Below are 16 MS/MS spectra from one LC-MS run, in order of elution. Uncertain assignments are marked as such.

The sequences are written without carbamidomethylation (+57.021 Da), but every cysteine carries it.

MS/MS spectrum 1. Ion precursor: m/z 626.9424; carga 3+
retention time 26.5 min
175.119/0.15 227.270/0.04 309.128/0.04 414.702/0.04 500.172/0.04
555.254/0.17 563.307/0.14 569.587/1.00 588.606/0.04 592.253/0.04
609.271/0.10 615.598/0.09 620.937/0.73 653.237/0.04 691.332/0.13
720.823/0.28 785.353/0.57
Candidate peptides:
1. NGHETETHGSHSGDGLSR selected as M+1	probable
Matched peaks:
175.119/0.15(y1) 227.270/0.04(unassigned) 309.128/0.04(b3) 414.702/0.04(y8²⁺) 500.172/0.04(unassigned)
555.254/0.17(y11²⁺) 563.307/0.14(unassigned) 569.587/1.00(y16³⁺) 588.606/0.04(unassigned) 592.253/0.04(unassigned)
609.271/0.10(unassigned) 615.598/0.09(unassigned) 620.937/0.73(precursor-NH3³⁺) 653.237/0.04(unassigned) 691.332/0.13(y7)
720.823/0.28(y14²⁺) 785.353/0.57(y15²⁺)

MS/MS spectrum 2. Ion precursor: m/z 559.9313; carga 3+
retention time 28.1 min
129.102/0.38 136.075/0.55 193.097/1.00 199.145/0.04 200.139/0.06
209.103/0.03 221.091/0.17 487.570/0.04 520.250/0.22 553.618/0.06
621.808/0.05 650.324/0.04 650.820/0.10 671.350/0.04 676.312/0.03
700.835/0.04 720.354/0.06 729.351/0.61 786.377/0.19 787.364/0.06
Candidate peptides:
1. GYGTGAGEAKN[Deamidated]TAHNTK	probable
2. GYGTGAGEAKNTAHN[Deamidated]TK	outside chance
The peaks do not settle the modification site.
Matched peaks for the first candidate:
129.102/0.38(y1-H2O) 136.075/0.55(imm. Y) 193.097/1.00(a2) 199.145/0.04(unassigned) 200.139/0.06(AK internal)
209.103/0.03(AH internal) 221.091/0.17(b2) 487.570/0.04(unassigned) 520.250/0.22(unassigned) 553.618/0.06(unassigned)
621.808/0.05(y12²⁺) 650.324/0.04(y13²⁺) 650.820/0.10(unassigned) 671.350/0.04(y6) 676.312/0.03(unassigned)
700.835/0.04(y14²⁺) 720.354/0.06(y15-H2O²⁺) 729.351/0.61(y15²⁺) 786.377/0.19(y7) 787.364/0.06(unassigned)

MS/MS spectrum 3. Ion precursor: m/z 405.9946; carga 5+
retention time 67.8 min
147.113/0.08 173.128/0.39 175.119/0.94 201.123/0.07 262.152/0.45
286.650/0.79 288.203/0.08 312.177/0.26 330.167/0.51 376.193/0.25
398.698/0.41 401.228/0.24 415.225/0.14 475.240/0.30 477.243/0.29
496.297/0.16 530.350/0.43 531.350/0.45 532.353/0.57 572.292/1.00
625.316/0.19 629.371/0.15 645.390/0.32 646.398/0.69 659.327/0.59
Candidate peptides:
1. LGNFHHDTGEGSISPYHR selected as M+2	probable
Matched peaks:
147.113/0.08(unassigned) 173.128/0.39(SI-CO internal) 175.119/0.94(y1) 201.123/0.07(SI internal) 262.152/0.45(unassigned)
286.650/0.79(y4²⁺) 288.203/0.08(unassigned) 312.177/0.26(y2) 330.167/0.51(y5²⁺) 376.193/0.25(unassigned)
398.698/0.41(unassigned) 401.228/0.24(unassigned) 415.225/0.14(unassigned) 475.240/0.30(y3) 477.243/0.29(unassigned)
496.297/0.16(unassigned) 530.350/0.43(unassigned) 531.350/0.45(unassigned) 532.353/0.57(unassigned) 572.292/1.00(y4)
625.316/0.19(unassigned) 629.371/0.15(unassigned) 645.390/0.32(unassigned) 646.398/0.69(unassigned) 659.327/0.59(y5)

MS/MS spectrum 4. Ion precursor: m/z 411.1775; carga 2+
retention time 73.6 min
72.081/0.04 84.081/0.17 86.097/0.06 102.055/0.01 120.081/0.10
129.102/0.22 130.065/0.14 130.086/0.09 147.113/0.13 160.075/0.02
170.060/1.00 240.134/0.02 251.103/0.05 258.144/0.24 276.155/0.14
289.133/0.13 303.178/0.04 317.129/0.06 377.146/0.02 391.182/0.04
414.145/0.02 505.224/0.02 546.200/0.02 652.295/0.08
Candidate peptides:
1. MANNDQ[Deamidated]K	secure
Matched peaks:
72.081/0.04(unassigned) 84.081/0.17(imm. K-NH3) 86.097/0.06(unassigned) 102.055/0.01(unassigned) 120.081/0.10(unassigned)
129.102/0.22(y1-H2O) 130.065/0.14(unassigned) 130.086/0.09(y1-NH3) 147.113/0.13(y1) 160.075/0.02(unassigned)
170.060/1.00(unassigned) 240.134/0.02(unassigned) 251.103/0.05(unassigned) 258.144/0.24(y2-H2O) 276.155/0.14(y2)
289.133/0.13(a3) 303.178/0.04(unassigned) 317.129/0.06(b3) 377.146/0.02(unassigned) 391.182/0.04(y3)
414.145/0.02(b4-NH3) 505.224/0.02(y4) 546.200/0.02(b5) 652.295/0.08(unassigned)

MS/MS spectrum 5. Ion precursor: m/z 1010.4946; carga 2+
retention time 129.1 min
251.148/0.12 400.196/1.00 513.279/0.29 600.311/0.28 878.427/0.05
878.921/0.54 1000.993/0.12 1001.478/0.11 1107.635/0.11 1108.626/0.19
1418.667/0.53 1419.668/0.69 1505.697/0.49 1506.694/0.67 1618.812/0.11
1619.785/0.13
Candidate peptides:
1. YVHLSPEELMTHYRDK selected as M+2	probable
Matched peaks:
251.148/0.12(HL internal) 400.196/1.00(b3) 513.279/0.29(b4) 600.311/0.28(b5) 878.427/0.05(y14²⁺)
878.921/0.54(b14²⁺) 1000.993/0.12(unassigned) 1001.478/0.11(unassigned) 1107.635/0.11(unassigned) 1108.626/0.19(unassigned)
1418.667/0.53(y11) 1419.668/0.69(b12-H2O) 1505.697/0.49(y12) 1506.694/0.67(y12 13C) 1618.812/0.11(unassigned)
1619.785/0.13(unassigned)

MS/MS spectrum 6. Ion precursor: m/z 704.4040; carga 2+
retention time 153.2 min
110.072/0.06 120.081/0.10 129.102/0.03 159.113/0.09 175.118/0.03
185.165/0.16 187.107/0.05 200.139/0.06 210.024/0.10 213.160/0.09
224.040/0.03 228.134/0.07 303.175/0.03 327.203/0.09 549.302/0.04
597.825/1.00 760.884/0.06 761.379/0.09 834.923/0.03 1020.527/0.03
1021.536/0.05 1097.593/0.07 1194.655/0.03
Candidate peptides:
1. VLPPAELAALEQR selected as M+1	favoured
Matched peaks:
110.072/0.06(unassigned) 120.081/0.10(unassigned) 129.102/0.03(unassigned) 159.113/0.09(unassigned) 175.118/0.03(y1)
185.165/0.16(a2) 187.107/0.05(unassigned) 200.139/0.06(unassigned) 210.024/0.10(unassigned) 213.160/0.09(b2)
224.040/0.03(unassigned) 228.134/0.07(unassigned) 303.175/0.03(y2) 327.203/0.09(unassigned) 549.302/0.04(y10²⁺)
597.825/1.00(y11²⁺) 760.884/0.06(unassigned) 761.379/0.09(unassigned) 834.923/0.03(unassigned) 1020.527/0.03(unassigned)
1021.536/0.05(unassigned) 1097.593/0.07(y10) 1194.655/0.03(y11)

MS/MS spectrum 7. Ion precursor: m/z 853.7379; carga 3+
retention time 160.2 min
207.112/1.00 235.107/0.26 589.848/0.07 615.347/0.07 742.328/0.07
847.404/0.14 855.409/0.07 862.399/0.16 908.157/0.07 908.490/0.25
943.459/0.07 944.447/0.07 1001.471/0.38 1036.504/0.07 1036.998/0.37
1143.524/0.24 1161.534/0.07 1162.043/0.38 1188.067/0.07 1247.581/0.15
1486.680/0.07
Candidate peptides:
1. SFSYADGLMVTHSNALGLGCHYR selected as M+3	uncertain
2. SFSYADGLMVTHSN[Deamidated]ALGLGCHYR selected as M+2	outside chance
Deamidation and a 13C precursor both add about 1 Da.
Matched peaks for the first candidate:
207.112/1.00(a2) 235.107/0.26(b2) 589.848/0.07(unassigned) 615.347/0.07(unassigned) 742.328/0.07(unassigned)
847.404/0.14(unassigned) 855.409/0.07(unassigned) 862.399/0.16(y7) 908.157/0.07(unassigned) 908.490/0.25(unassigned)
943.459/0.07(y17²⁺) 944.447/0.07(unassigned) 1001.471/0.38(unassigned) 1036.504/0.07(y19²⁺) 1036.998/0.37(y19²⁺ 13C)
1143.524/0.24(y10-NH3) 1161.534/0.07(y21²⁺) 1162.043/0.38(y21²⁺ 13C) 1188.067/0.07(unassigned) 1247.581/0.15(y11)
1486.680/0.07(unassigned)

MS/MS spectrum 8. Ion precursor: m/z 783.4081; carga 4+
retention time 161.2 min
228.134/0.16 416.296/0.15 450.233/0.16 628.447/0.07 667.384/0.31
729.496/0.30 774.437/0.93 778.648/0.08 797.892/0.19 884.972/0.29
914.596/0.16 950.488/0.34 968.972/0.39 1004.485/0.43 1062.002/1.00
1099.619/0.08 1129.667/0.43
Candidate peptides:
1. ETIENAKIDTVM[Oxidation]SNSFGFGGTNATLVLKR selected as M+1	probable
Matched peaks:
228.134/0.16(unassigned) 416.296/0.15(y3) 450.233/0.16(unassigned) 628.447/0.07(y5) 667.384/0.31(y13²⁺)
729.496/0.30(y6) 774.437/0.93(unassigned) 778.648/0.08(precursor-H2O⁴⁺) 797.892/0.19(unassigned) 884.972/0.29(y17²⁺)
914.596/0.16(y8) 950.488/0.34(unassigned) 968.972/0.39(unassigned) 1004.485/0.43(unassigned) 1062.002/1.00(unassigned)
1099.619/0.08(unassigned) 1129.667/0.43(y11)

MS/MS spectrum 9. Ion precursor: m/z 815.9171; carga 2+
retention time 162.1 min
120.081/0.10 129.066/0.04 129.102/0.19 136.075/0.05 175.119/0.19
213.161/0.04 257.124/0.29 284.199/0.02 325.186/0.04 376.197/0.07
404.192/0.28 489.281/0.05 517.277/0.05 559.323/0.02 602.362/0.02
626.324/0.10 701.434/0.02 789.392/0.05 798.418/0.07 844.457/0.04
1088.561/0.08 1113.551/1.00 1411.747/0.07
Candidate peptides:
1. GAQFIPGDLGDAELAR selected as M+1	probable
Matched peaks:
120.081/0.10(imm. F) 129.066/0.04(b2) 129.102/0.19(unassigned) 136.075/0.05(unassigned) 175.119/0.19(y1)
213.161/0.04(unassigned) 257.124/0.29(b3) 284.199/0.02(unassigned) 325.186/0.04(unassigned) 376.197/0.07(a4)
404.192/0.28(b4) 489.281/0.05(a5) 517.277/0.05(b5) 559.323/0.02(y5) 602.362/0.02(unassigned)
626.324/0.10(unassigned) 701.434/0.02(unassigned) 789.392/0.05(unassigned) 798.418/0.07(unassigned) 844.457/0.04(y8)
1088.561/0.08(unassigned) 1113.551/1.00(y11) 1411.747/0.07(unassigned)

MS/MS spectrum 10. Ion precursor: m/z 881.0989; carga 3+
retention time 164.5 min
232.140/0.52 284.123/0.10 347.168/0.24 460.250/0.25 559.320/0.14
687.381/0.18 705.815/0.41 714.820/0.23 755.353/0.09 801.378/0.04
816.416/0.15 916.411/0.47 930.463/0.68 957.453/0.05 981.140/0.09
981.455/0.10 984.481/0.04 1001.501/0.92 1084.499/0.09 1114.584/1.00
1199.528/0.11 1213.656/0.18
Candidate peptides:
1. KN[Deamidated]GTVNWDPADQTVLANEQVIDGR	favoured
2. KNGTVN[Deamidated]WDPADQTVLANEQVIDGR	outside chance
The peaks do not settle the modification site.
Matched peaks for the first candidate:
232.140/0.52(y2) 284.123/0.10(b3-NH3) 347.168/0.24(y3) 460.250/0.25(y4) 559.320/0.14(y5)
687.381/0.18(y6) 705.815/0.41(b13-H2O²⁺) 714.820/0.23(b13²⁺) 755.353/0.09(b14-H2O²⁺) 801.378/0.04(b7)
816.416/0.15(y7) 916.411/0.47(b8) 930.463/0.68(y8) 957.453/0.05(unassigned) 981.140/0.09(unassigned)
981.455/0.10(unassigned) 984.481/0.04(y9-NH3) 1001.501/0.92(y9) 1084.499/0.09(b10) 1114.584/1.00(y10)
1199.528/0.11(b11) 1213.656/0.18(y11)

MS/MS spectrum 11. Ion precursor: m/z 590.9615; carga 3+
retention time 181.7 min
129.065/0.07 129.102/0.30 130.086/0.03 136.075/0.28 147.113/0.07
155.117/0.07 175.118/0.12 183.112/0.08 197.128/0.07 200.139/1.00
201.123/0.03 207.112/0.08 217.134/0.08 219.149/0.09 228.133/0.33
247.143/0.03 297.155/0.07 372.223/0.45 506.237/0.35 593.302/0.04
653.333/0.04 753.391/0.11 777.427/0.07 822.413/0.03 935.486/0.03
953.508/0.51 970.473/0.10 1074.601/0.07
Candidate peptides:
1. FSTEADVDKALDVFGR selected as M+1	favoured
Matched peaks:
129.065/0.07(unassigned) 129.102/0.30(unassigned) 130.086/0.03(unassigned) 136.075/0.28(unassigned) 147.113/0.07(unassigned)
155.117/0.07(unassigned) 175.118/0.12(y1) 183.112/0.08(unassigned) 197.128/0.07(unassigned) 200.139/1.00(unassigned)
201.123/0.03(unassigned) 207.112/0.08(a2) 217.134/0.08(unassigned) 219.149/0.09(unassigned) 228.133/0.33(unassigned)
247.143/0.03(unassigned) 297.155/0.07(y5²⁺) 372.223/0.45(unassigned) 506.237/0.35(unassigned) 593.302/0.04(y5)
653.333/0.04(y12²⁺) 753.391/0.11(unassigned) 777.427/0.07(y7) 822.413/0.03(unassigned) 935.486/0.03(unassigned)
953.508/0.51(unassigned) 970.473/0.10(unassigned) 1074.601/0.07(unassigned)

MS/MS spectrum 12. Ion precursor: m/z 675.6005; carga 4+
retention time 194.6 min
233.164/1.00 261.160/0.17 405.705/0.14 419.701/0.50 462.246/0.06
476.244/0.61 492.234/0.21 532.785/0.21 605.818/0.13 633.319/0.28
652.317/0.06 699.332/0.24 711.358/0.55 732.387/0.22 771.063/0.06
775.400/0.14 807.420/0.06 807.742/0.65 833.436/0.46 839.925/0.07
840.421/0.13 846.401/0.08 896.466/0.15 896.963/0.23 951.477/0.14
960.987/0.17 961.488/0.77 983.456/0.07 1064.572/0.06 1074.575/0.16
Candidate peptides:
1. LFQEFLELEKPDLIHFHCVQR selected as M+1	probable
Matched peaks:
233.164/1.00(a2) 261.160/0.17(b2) 405.705/0.14(unassigned) 419.701/0.50(unassigned) 462.246/0.06(unassigned)
476.244/0.61(unassigned) 492.234/0.21(y7²⁺) 532.785/0.21(unassigned) 605.818/0.13(unassigned) 633.319/0.28(unassigned)
652.317/0.06(unassigned) 699.332/0.24(y5) 711.358/0.55(y11²⁺) 732.387/0.22(unassigned) 771.063/0.06(unassigned)
775.400/0.14(y12²⁺) 807.420/0.06(unassigned) 807.742/0.65(unassigned) 833.436/0.46(unassigned) 839.925/0.07(y13²⁺)
840.421/0.13(y13²⁺ 13C) 846.401/0.08(y6) 896.466/0.15(y14²⁺) 896.963/0.23(y14²⁺ 13C) 951.477/0.14(unassigned)
960.987/0.17(y15²⁺) 961.488/0.77(y15²⁺ 13C) 983.456/0.07(y7) 1064.572/0.06(unassigned) 1074.575/0.16(unassigned)

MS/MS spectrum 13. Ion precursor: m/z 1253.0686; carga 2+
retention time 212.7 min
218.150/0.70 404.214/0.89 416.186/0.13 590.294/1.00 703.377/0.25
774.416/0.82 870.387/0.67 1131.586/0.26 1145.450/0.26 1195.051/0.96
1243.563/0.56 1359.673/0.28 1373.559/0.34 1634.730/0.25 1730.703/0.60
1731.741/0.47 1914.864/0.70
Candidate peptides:
1. DSGRPIEDCDLDELDALWGEAK selected as M+1	probable
Matched peaks:
218.150/0.70(y2) 404.214/0.89(y4) 416.186/0.13(b4) 590.294/1.00(y5) 703.377/0.25(y6)
774.416/0.82(y7) 870.387/0.67(b8) 1131.586/0.26(y10) 1145.450/0.26(b10) 1195.051/0.96(y21²⁺)
1243.563/0.56(precursor-H2O²⁺) 1359.673/0.28(y12) 1373.559/0.34(b12) 1634.730/0.25(y14) 1730.703/0.60(b15)
1731.741/0.47(y15-H2O) 1914.864/0.70(b17)

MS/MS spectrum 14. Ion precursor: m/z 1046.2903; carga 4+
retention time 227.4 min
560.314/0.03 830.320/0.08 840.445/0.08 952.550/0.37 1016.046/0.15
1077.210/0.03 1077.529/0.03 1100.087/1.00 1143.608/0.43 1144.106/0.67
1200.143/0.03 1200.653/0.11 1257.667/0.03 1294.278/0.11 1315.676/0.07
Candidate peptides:
1. YTLTVFKVPGETNTDDLSPAPDAWSRPDIPLHALAMLK selected as M+2	uncertain
2. YTLTVFKVPGETN[Deamidated]TDDLSPAPDAWSRPDIPLHALAMLK selected as M+1	outside chance
Deamidation and a 13C precursor both add about 1 Da.
Matched peaks for the first candidate:
560.314/0.03(b5-H2O) 830.320/0.08(unassigned) 840.445/0.08(unassigned) 952.550/0.37(b8) 1016.046/0.15(y18²⁺)
1077.210/0.03(unassigned) 1077.529/0.03(unassigned) 1100.087/1.00(y20²⁺) 1143.608/0.43(y21²⁺) 1144.106/0.67(y21²⁺ 13C)
1200.143/0.03(y22²⁺) 1200.653/0.11(y22²⁺ 13C) 1257.667/0.03(y23²⁺) 1294.278/0.11(unassigned) 1315.676/0.07(unassigned)

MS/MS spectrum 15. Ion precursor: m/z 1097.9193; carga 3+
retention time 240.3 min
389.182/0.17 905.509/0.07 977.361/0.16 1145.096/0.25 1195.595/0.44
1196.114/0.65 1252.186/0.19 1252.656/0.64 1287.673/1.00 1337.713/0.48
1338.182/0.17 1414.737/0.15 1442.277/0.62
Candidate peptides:
1. AFTSPLVALTYSDNPGLKGQLDLAIISEEAR selected as M+2	uncertain
Matched peaks:
389.182/0.17(b4-H2O) 905.509/0.07(y17²⁺) 977.361/0.16(unassigned) 1145.096/0.25(b22²⁺) 1195.595/0.44(y22²⁺)
1196.114/0.65(unassigned) 1252.186/0.19(unassigned) 1252.656/0.64(unassigned) 1287.673/1.00(y24²⁺) 1337.713/0.48(unassigned)
1338.182/0.17(unassigned) 1414.737/0.15(y13) 1442.277/0.62(y27²⁺)

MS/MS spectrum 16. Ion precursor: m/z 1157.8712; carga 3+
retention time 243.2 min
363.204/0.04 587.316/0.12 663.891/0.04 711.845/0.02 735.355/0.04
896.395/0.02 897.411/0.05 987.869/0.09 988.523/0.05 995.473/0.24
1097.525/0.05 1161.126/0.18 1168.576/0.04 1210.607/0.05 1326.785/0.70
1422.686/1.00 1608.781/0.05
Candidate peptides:
1. STSKGYSCLALDAECFASVPDISIDYALMER selected as M+2	uncertain
Matched peaks:
363.204/0.04(unassigned) 587.316/0.12(unassigned) 663.891/0.04(unassigned) 711.845/0.02(y12²⁺) 735.355/0.04(unassigned)
896.395/0.02(unassigned) 897.411/0.05(y7) 987.869/0.09(unassigned) 988.523/0.05(unassigned) 995.473/0.24(unassigned)
1097.525/0.05(y9) 1161.126/0.18(unassigned) 1168.576/0.04(b11) 1210.607/0.05(y10) 1326.785/0.70(unassigned)
1422.686/1.00(y12) 1608.781/0.05(y14)

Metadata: Sample organism: Pseudomonas putida KT2440. Sample details: strain: PaW85 (KT2440 isogenic); material: whole cells; genotype: wild type; medium: M9 glucose + casamino acids; time: mid-log phase. The enzyme used for digestion was trypsin. These spectra were measured on LTQ Orbitrap XL.